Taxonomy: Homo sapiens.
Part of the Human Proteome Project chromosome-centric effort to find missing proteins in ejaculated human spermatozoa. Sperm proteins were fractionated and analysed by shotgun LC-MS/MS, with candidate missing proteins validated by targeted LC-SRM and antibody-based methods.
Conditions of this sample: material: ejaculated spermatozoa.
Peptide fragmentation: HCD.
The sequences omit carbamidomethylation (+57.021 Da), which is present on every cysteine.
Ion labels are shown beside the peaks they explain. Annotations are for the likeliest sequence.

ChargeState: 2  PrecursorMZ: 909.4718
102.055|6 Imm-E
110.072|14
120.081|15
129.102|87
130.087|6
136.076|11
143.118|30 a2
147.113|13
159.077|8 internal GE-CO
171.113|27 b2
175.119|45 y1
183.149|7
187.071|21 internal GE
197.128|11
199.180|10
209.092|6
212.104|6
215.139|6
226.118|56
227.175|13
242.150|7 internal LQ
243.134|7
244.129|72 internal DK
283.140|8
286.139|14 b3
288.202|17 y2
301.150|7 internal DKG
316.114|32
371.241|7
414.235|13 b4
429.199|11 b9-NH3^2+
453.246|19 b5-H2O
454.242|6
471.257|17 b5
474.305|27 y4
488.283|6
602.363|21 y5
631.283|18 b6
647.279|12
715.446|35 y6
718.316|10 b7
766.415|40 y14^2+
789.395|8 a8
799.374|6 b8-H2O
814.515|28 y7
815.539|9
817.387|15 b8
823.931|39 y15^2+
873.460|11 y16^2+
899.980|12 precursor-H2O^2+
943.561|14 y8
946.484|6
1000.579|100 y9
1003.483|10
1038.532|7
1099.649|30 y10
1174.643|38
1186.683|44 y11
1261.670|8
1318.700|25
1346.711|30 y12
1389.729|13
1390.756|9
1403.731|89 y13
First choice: AVDKGCSVGEVLQSVLR picked at isotope +1
Chance of being right: 0.90
Modifications: only the fixed ones
Theoretical neutral mass: 1815.9513 Da
Backbone bonds with an ion: 15 of 16
Source protein: A-kinase anchor protein 3 (AKAP3, O75969)
Protein positions: 810-826
Organism: Homo sapiens